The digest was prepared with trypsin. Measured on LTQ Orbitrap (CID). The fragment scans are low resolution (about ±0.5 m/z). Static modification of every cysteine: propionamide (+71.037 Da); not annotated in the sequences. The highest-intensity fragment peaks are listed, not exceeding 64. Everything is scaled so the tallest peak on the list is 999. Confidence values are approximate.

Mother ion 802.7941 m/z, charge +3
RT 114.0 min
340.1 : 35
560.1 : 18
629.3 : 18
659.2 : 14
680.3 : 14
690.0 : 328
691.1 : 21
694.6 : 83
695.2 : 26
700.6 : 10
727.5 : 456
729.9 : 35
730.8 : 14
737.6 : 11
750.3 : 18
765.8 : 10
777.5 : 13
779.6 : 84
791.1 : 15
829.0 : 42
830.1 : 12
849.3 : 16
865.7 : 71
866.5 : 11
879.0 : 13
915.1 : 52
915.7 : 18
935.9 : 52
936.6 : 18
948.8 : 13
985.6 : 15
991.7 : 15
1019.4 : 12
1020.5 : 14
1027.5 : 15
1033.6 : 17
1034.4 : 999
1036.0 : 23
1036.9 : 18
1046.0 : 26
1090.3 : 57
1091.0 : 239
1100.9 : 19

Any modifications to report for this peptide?
No reportable modification.

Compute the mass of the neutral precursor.
First m/z − 1.00728, then × 3: 2405.360 Da.

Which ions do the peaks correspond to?
y13(2+) 694.6
y14(2+) 729.9
y15(2+) 779.6
y16(2+) 829.0
y18(2+) 935.9
y20(2+) 1034.4
y20(3+) 690.0
y21(2+) 1091.0
y21(3+) 727.5
b3 340.1

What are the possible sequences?
LLLPVDVVVAPEFKADAPATNVK
Confidence: 0.99

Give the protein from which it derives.
Phosphoglycerate kinase (pgk, A0A4V1GMC8), residues 262 to 284.

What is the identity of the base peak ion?
The signal at m/z 1034.4 is annotated y20(2+): the last 20 residues (PVDVVVAPEFKADAPATNVK), charge 2+.

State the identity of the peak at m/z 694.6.
Ion y13(2+) is the peak at m/z 694.6: the last 13 residues (PEFKADAPATNVK), charge 2+.

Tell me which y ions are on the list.
y13, y14, y15, y16, y18, y20 and y21.